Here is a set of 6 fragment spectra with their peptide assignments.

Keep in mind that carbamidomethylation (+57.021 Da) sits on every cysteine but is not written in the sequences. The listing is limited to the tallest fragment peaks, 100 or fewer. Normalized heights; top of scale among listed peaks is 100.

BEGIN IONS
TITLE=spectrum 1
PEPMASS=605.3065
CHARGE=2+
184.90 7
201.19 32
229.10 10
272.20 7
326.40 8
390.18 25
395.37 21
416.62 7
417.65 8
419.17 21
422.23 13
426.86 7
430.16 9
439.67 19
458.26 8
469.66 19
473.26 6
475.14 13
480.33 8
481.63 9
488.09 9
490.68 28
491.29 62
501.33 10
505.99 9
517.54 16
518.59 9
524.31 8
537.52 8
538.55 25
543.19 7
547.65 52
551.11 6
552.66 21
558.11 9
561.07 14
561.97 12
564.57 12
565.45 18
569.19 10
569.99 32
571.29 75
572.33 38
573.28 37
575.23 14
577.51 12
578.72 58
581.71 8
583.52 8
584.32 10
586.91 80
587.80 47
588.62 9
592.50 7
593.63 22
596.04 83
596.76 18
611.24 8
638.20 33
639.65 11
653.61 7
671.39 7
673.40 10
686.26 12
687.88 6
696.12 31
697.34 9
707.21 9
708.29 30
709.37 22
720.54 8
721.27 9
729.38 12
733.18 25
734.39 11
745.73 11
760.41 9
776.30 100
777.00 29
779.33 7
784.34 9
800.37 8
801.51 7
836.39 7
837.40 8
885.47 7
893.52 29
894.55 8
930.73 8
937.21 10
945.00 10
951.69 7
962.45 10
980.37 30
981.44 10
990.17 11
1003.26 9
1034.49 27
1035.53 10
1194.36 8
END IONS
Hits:
1) DISGGAHPLADR as its M+1 isotope (0.99)
Modified residues: none; Explained intensity: 32%; Cleavages seen: 8 of 11; Order taken from the database: P8-D11
Assigned peaks: 201.19 [a2]; 229.10 [b2]; 272.20 [y2-H2O]; 390.18 [y7²⁺]; 430.16 [b5]; 473.26 [a6]; 490.68 [y10²⁺]; 501.33 [b6]; 547.65 [y11²⁺]; 571.29 [y5]; 572.33 [y5 M+1]; 596.04 [precursor-H2O²⁺]; 638.20 [b7]; 708.29 [y6]; 779.33 [y7]; 836.39 [y8]; 893.52 [y9]; 894.55 [y9 M+1]; 962.45 [y10-H2O]; 980.37 [y10]; 981.44 [y10 M+1]; 1034.49 [b11]; 1035.53 [b11 M+1]

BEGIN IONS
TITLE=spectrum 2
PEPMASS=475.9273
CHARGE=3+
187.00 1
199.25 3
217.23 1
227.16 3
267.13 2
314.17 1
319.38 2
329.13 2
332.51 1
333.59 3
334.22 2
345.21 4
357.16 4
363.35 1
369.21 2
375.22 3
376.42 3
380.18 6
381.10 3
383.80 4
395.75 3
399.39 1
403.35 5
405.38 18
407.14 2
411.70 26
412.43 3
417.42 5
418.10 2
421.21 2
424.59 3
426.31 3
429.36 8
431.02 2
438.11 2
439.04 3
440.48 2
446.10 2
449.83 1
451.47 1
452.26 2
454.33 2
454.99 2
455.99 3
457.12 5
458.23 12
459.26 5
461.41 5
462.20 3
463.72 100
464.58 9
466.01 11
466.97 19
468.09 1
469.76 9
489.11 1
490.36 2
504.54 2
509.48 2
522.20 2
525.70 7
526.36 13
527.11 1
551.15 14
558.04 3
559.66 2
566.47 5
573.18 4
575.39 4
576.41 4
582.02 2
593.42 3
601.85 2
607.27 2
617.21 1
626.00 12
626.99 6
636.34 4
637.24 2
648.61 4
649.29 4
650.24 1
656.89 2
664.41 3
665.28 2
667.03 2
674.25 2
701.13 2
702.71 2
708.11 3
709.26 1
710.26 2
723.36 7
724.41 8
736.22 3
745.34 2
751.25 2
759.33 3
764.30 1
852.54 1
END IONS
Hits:
1) SSTVFIPHGPGAVR as its M+1 isotope (0.99)
Modified residues: none; Explained intensity: 26%; Cleavages seen: 4 of 13; Order taken from the database: S1-V4, I6-G9, P10-G11, A12-R14
Assigned peaks: 345.21 [y3]; 375.22 [b4]; 463.72 [b9²⁺]; 469.76 [precursor-H2O³⁺]; 522.20 [b5]; 626.00 [b13²⁺ or y12²⁺]

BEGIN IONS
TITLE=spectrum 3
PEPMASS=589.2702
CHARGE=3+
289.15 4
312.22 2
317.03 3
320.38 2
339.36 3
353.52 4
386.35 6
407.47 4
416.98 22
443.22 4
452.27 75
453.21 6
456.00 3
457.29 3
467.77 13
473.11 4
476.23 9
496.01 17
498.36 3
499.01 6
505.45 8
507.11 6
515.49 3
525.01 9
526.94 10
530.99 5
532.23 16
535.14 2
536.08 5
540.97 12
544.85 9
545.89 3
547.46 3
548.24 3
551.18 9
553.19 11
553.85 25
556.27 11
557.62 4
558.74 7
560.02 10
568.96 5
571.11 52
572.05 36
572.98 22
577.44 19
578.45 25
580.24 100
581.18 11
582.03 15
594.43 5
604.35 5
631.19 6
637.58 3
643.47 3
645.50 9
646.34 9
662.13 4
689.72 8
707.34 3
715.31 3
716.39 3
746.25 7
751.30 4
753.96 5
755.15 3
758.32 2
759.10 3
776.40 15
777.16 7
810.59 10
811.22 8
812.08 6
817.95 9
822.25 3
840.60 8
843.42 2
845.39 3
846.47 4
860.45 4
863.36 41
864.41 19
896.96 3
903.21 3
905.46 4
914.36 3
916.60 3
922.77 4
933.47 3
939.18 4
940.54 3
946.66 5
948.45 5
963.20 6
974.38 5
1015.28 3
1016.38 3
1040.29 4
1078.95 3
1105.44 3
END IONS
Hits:
1) RMNAMNNASDNASELK (0.99)
Modified residues: none; Explained intensity: 28%; Cleavages seen: 8 of 15; Order taken from the database: R1-M5, N11-A12, S13-L15
Assigned peaks: 416.98 [b7²⁺]; 452.27 [b8²⁺]; 467.77 [y9²⁺]; 476.23 [y4]; 496.01 [b9²⁺]; 525.01 [y10²⁺]; 553.19 [b10²⁺]; 582.03 [y11²⁺]; 604.35 [b5]; 776.40 [y7]; 810.59 [b15²⁺]; 863.36 [y8]; 864.41 [y8 M+1]; 1105.44 [b10]

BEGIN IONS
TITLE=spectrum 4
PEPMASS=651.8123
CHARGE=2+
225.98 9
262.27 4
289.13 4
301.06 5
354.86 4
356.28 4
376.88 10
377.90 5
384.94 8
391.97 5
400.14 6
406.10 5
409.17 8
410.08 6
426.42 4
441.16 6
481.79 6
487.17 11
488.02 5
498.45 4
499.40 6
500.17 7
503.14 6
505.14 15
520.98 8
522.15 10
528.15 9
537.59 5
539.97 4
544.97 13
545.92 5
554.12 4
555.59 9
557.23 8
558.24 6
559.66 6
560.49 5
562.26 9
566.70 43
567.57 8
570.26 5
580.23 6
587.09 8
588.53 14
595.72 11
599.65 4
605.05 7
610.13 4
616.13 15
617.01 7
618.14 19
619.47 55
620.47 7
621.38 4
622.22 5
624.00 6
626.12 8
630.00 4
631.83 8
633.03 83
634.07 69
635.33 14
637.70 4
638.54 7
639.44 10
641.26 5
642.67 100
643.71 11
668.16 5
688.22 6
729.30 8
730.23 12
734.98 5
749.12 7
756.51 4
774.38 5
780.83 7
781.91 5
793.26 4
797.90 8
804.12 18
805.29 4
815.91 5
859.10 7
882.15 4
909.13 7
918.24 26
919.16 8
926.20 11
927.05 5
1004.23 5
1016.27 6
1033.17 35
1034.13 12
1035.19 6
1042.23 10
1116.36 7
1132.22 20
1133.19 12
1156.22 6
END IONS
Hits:
1) AVVDNGELQDDK (0.99)
Modified residues: none; Explained intensity: 35%; Cleavages seen: 9 of 11; Order taken from the database: G6-E7
Assigned peaks: 376.88 [y3]; 384.94 [b4]; 505.14 [y4]; 566.70 [y10²⁺]; 616.13 [y11²⁺]; 618.14 [y5]; 642.67 [precursor-H2O²⁺]; 668.16 [b7-NH3]; 804.12 [y7]; 805.29 [y7 M+1]; 909.13 [b9-NH3]; 918.24 [y8]; 919.16 [y8 M+1]; 926.20 [b9]; 927.05 [b9 M+1]; 1016.27 [y9-NH3]; 1033.17 [y9]; 1034.13 [y9 M+1]; 1132.22 [y10]; 1133.19 [y10 M+1]; 1156.22 [b11]

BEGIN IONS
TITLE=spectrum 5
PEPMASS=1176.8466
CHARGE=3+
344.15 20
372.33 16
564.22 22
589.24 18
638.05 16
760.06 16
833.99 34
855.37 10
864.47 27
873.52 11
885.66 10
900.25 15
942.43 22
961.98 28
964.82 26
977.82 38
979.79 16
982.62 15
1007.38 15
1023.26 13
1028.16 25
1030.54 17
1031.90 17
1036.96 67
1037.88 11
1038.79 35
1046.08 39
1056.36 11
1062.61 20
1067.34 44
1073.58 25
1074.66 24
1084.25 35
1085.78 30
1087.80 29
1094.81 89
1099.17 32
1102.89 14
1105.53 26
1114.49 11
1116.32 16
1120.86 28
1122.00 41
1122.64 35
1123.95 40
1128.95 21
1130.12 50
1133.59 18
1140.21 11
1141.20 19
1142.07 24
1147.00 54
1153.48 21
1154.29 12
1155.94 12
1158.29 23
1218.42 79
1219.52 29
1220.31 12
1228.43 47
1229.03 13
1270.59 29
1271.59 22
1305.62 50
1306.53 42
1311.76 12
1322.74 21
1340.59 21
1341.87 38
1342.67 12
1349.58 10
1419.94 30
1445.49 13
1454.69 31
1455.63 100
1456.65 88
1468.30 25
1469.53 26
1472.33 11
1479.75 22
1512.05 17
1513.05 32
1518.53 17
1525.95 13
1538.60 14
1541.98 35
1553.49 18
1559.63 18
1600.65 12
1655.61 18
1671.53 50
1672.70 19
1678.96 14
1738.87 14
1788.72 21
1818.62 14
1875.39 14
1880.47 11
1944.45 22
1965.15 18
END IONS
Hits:
1) YGLVDHAETSPVADPTGFDSYSPDDQAAEETDK as its M+1 isotope (0.85)
Modified residues: none; Explained intensity: 29%; Cleavages seen: 8 of 32; Order taken from the database: Y1-S10, P11-V12, P15-S20, P23-E29, E30-K33
Assigned peaks: 1030.54 [b20²⁺]; 1036.96 [y19²⁺]; 1073.58 [b10]; 1094.81 [y20²⁺]; 1130.12 [y21²⁺]; 1155.94 [b22²⁺]; 1218.42 [y11]; 1219.52 [y11 M+1]; 1228.43 [y23²⁺]; 1305.62 [y12]; 1306.53 [y12 M+1]; 1340.59 [b13]; 1455.63 [b14]; 1456.65 [b14 M+1]; 1518.53 [b29²⁺]; 1538.60 [y14-NH3]

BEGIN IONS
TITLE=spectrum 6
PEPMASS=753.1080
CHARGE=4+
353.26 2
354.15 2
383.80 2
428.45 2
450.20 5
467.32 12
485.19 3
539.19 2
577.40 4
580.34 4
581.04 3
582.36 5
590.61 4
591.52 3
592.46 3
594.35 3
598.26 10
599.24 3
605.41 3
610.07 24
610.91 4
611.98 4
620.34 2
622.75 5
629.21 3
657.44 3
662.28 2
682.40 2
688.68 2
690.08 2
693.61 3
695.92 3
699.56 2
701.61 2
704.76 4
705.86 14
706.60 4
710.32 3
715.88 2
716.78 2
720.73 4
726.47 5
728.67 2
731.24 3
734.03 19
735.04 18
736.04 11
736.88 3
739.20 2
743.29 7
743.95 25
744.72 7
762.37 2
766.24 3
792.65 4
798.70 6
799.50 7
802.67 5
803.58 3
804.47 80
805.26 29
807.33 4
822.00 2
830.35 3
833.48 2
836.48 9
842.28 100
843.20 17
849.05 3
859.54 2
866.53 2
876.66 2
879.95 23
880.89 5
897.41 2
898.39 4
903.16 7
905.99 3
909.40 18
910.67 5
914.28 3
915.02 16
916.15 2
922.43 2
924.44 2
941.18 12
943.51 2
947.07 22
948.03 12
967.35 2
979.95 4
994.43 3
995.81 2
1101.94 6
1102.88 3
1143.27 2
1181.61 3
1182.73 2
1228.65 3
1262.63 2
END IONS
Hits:
1) GINSIIPDNKEPEEESVHNVTTDGEER as its M+1 isotope (0.98)
Modified residues: none; Explained intensity: 42%; Cleavages seen: 8 of 26; Order taken from the database: G1-I2, N3-S4, P7-D8, K10-E11, P12-V20, T21-R27
Assigned peaks: 467.32 [b5-H2O]; 485.19 [b5]; 598.26 [b6]; 599.24 [b6 M+1]; 610.07 [y16³⁺]; 734.03 [y19³⁺]; 804.47 [y21³⁺]; 807.33 [y7]; 842.28 [y22³⁺]; 879.95 [y23³⁺]; 924.44 [b9]; 947.07 [y25³⁺]; 1181.61 [b11]; 1182.73 [b11 M+1]

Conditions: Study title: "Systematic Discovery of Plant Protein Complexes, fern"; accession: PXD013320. organism=Ceratopteris richardii. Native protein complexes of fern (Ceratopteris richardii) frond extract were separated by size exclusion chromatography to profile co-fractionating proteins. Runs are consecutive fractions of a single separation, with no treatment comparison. For digestion, trypsin was used. Acquisition was done on Orbitrap Fusion. Fragment m/z values are accurate only to about 0.5.